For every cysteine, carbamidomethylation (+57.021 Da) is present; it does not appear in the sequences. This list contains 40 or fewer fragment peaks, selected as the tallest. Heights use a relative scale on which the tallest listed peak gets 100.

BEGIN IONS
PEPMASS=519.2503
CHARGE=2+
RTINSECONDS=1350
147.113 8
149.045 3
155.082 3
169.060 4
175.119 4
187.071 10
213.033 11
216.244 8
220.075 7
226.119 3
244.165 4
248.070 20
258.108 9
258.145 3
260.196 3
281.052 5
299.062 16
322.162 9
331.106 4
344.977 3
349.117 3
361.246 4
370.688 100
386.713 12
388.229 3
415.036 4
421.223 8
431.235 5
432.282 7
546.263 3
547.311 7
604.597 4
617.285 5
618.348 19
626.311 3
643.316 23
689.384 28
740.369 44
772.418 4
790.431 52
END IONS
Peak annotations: {"147.113": "y1", "260.196": "y2", "361.246": "y3", "432.282": "y4", "547.311": "y5", "618.348": "y6", "689.384": "y7", "790.431": "y8", "248.070": "b2", "349.117": "b3", "772.418": "y8-H2O", "386.713": "y8-H2O 2+", "331.106": "b3-H2O", "220.075": "a2", "258.108": "AAD internal"}
Potential peptides: {"SCTAADATLK": "secure, 99%"}
Modifications: only the fixed ones
Formula: C41H72N12O17S
Bonds covered: 8 of 9
Protein match: Ubiquitin-like modifier-activating enzyme 6 (UBA6, A4FV03)
Position in protein: 522-531
Taxon: Bos taurus
Observed mass: 1036.486 Da

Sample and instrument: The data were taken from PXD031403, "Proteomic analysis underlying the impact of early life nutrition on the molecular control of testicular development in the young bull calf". Organism: Bos taurus. The sample: material: testes parenchyma. Proteolytic enzyme: trypsin. Instrument: Q Exactive, HCD.